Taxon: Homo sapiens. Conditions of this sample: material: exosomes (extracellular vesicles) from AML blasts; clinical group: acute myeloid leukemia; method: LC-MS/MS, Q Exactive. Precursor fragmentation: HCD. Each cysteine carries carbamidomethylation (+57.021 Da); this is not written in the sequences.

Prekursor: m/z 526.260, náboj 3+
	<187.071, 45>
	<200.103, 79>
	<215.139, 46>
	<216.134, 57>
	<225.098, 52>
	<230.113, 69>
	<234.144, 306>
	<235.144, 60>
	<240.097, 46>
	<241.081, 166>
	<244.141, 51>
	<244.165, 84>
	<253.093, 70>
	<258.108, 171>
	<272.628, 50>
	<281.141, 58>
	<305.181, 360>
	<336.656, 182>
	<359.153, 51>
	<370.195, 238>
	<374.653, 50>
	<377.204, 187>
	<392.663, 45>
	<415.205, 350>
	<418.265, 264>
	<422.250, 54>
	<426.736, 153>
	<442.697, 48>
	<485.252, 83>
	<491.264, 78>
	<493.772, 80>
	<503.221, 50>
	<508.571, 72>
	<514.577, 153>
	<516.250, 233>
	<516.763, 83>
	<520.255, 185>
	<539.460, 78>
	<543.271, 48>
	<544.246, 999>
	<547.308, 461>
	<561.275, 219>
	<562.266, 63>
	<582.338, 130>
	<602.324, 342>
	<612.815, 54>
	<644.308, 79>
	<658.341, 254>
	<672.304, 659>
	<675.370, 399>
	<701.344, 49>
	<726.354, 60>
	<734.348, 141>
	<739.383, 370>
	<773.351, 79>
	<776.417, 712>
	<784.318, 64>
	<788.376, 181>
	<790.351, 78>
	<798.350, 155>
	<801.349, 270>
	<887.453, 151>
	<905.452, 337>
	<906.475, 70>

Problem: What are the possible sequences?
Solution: SRGGGEQETQELASK
Estimated confidence: 0.99
Runners-up: none found

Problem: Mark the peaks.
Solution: GE internal at 187.071 | y2-H2O+ at 216.134 | TQ internal at 230.113 | y2+ at 234.144 | EQ-H2O internal at 240.097 | b2+ at 244.141 | EQ internal at 258.108 | b6++ at 272.628 | y3+ at 305.181 | b7++ at 336.656 | QET internal at 359.153 | b8-NH3++ at 392.663 | b5+ at 415.205 | y4+ at 418.265 | b9-H2O++ at 442.697 | a6+ at 516.250 | precursor-H2O+++ at 520.255 | b6+ at 544.246 | y5+ at 547.308 | a7+ at 644.308 | y6-NH3+ at 658.341 | b7+ at 672.304 | y6+ at 675.370 | a8+ at 773.351 | y7+ at 776.417 | b8-NH3+ at 784.318 | b8+ at 801.349 | y8-H2O+ at 887.453 | y8+ at 905.452